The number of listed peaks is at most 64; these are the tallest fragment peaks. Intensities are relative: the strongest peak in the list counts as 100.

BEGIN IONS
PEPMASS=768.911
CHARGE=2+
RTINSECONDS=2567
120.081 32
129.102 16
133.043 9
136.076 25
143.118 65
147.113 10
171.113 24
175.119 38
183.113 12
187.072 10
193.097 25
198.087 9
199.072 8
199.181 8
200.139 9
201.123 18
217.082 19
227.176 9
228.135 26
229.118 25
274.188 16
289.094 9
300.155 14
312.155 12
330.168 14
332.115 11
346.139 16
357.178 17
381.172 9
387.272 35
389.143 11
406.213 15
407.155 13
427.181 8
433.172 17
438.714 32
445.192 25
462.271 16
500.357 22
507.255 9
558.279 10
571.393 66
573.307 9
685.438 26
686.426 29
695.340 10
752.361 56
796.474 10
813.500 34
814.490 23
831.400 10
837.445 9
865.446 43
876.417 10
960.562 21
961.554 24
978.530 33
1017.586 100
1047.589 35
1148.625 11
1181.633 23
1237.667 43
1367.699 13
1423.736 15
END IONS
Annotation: {"175.119": "y1+ +R", "274.188": "y2+ +V", "387.272": "y3+ +L", "500.357": "y4+ +I", "571.393": "y5+ +A", "685.438": "y6+ +N", "813.500": "y7+ +Q", "960.562": "y8+ +F", "1017.586": "y9+ +G", "171.113": "b1+ +(cam)-L", "228.135": "b2+ +G", "357.178": "b3+ +E", "796.474": "y7-NH3+", "143.118": "a1+", "200.139": "a2+", "187.072": "int(GE)", "199.181": "int(IL-CO)", "227.176": "int(IL)", "407.155": "int(GEYG)", "120.081": "imm. F", "136.076": "imm. Y"}
Top candidate: (cam)-LGEYGFQNAILVR, 60%

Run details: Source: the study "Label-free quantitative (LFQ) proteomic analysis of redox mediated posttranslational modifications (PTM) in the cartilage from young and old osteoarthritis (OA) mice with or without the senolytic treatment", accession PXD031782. Taxon: Mus musculus. The study asks whether intra-articular senolytic treatment (UBX0101, a p53/MDM2 interaction inhibitor) changes oxidative post-translational modifications (advanced glycation and lipoxidation end products) and protein abundance in knee joint cartilage of young and aged mice with surgically induced osteoarthritis. Young (10 week) and aged (19 month) male mice received anterior cruciate ligament transection and then vehicle or UBX0101 injections, and cartilage proteins were analysed by label-free proteomics. Sample conditions: strain: C57BL/6; material: knee joint cartilage; health: osteoarthritis (anterior cruciate ligament transection). The protease here was trypsin. Analysis was carried out on Q Exactive HF.